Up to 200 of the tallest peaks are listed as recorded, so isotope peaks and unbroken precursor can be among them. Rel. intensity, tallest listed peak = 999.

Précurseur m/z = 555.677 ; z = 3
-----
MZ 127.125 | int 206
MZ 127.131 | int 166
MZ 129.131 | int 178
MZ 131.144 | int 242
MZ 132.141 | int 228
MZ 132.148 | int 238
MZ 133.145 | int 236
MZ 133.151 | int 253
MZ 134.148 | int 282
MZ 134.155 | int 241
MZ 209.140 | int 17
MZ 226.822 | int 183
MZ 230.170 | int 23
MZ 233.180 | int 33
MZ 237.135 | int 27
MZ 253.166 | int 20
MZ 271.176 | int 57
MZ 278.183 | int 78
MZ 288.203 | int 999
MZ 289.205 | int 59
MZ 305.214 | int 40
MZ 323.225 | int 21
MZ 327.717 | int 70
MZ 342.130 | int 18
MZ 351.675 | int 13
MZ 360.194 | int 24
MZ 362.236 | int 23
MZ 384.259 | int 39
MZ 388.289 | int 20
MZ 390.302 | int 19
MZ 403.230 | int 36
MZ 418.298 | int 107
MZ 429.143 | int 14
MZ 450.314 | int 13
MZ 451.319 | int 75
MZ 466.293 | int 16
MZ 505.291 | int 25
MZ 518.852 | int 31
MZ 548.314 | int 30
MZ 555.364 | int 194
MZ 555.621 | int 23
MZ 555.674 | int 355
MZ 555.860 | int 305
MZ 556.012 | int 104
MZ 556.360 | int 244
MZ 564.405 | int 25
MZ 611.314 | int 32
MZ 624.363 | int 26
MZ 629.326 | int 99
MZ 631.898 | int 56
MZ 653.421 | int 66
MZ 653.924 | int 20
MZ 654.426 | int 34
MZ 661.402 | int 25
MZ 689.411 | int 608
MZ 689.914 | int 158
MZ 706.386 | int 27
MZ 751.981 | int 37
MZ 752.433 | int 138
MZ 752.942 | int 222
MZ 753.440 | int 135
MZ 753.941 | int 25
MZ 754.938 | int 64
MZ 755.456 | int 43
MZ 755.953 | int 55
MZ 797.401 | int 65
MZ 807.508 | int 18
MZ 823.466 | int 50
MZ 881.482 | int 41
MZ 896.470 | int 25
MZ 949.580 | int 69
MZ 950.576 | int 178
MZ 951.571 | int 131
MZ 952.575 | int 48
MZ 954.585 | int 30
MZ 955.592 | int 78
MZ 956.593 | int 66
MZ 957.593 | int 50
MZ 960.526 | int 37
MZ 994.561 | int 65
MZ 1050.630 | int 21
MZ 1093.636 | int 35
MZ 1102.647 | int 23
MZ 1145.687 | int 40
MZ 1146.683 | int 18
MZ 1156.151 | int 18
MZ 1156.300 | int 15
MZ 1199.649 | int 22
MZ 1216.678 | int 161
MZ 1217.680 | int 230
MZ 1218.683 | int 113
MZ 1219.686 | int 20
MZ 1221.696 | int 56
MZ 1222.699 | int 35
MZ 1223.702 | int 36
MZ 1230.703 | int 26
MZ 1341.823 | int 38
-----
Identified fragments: 288.203 is y2 | 403.230 is y3 | 629.326 is y5 | 624.363 is y10++ | 418.298 is b1 | 278.183 is b2++ | 327.717 is b3++ | 384.259 is b4++ | 518.852 is b6++ | 631.898 is b8++ | 689.411 is b9++ | 271.176 is y2-NH3 | 611.314 is y5-H2O | 881.482 is y7-NH3 | 994.561 is y8-NH3 | 1093.636 is y9-NH3 | 1230.703 is y10-NH3 | 390.302 is a1 | 555.674 is prec+++ | 209.140 is int(HV-CO) | 237.135 is int(HV) | 342.130 is int(PED) | 305.214 is tag ion | 127.125 is reporter | 127.131 is reporter | 129.131 is reporter | 131.144 is reporter | 132.141 is reporter | 132.148 is reporter | 133.145 is reporter | 133.151 is reporter | 134.148 is reporter | 134.155 is reporter | 289.205 is y2 isotope | 556.012 is prec+++ isotope | 689.914 is b9++ isotope
Putative peptide: [TMTpro]-LHVLLRPEDLR
P(correct): 0.99
Not ruled out: n/a
Mods: a TMTpro tag on the N-terminus | Molecular formula: C69[13C]7H130N20[15N]2O19 | Cleavages seen: 7 of 10 | Measured neutral mass: 1664.009 Da | Order not fixed by the main ion series: L5-R6, P7-E8, L10-R11

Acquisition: Peptides were produced with trypsin as the protease. Data were collected on Orbitrap Fusion Lumos.